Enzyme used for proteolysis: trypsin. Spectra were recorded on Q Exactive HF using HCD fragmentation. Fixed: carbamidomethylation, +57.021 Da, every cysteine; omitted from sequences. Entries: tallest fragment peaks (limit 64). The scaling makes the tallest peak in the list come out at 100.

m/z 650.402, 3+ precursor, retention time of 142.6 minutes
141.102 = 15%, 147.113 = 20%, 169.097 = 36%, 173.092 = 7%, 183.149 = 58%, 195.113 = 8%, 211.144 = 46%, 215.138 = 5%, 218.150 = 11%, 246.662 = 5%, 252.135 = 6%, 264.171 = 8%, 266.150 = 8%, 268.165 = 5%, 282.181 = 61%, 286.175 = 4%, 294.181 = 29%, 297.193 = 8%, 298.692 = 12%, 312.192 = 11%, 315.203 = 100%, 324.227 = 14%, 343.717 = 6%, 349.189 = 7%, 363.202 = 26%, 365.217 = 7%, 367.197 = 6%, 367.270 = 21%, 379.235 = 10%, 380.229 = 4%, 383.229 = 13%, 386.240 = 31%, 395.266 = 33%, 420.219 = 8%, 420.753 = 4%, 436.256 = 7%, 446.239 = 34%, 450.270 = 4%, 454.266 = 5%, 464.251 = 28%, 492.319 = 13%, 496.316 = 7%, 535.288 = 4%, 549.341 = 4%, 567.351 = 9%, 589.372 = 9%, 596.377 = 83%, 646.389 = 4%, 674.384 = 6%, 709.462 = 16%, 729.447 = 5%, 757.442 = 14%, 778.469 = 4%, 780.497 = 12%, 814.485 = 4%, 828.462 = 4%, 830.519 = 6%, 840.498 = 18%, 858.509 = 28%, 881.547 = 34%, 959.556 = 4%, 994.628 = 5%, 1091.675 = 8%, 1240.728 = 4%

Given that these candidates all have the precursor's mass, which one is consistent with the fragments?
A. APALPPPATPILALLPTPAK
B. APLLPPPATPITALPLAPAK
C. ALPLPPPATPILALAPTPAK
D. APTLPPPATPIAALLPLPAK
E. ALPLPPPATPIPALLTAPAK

B. The b and y ion matches total 5 for A, 19 for B, 12 for C, 6 for D and 13 for E.

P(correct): 99%
Fragment matches: {"y1": 147.113, "y2": 218.150, "y3": 315.203, "y4": 386.240, "y6": 596.377, "y6++": 298.692, "y7": 709.462, "y8": 780.497, "y9": 881.547, "y10": 994.628, "y11": 1091.675, "y15++": 729.447, "b2": 169.097, "b3": 282.181, "b4": 395.266, "b5": 492.319, "b6": 589.372, "b9": 858.509, "b13": 1240.728, "y3-H2O": 297.193, "b3-H2O": 264.171, "b9-H2O": 840.498, "a2": 141.102, "a4": 367.270, "a9": 830.519, "internal AT": 173.092, "internal PL-CO": 183.149, "internal PP": 195.113, "internal PL": 211.144, "internal IT": 215.138, "internal PPA": 266.150, "internal ITA-H2O": 268.165, "internal ITA": 286.175, "internal TPI-H2O": 294.181, "internal TPI": 312.192, "internal PLL": 324.227, "internal PPPA": 363.202, "internal PPAT": 367.197, "internal PLAP": 379.235, "internal ATPI": 383.229, "internal PLAPA": 450.270, "internal PPPAT": 464.251, "internal PITAL": 496.316}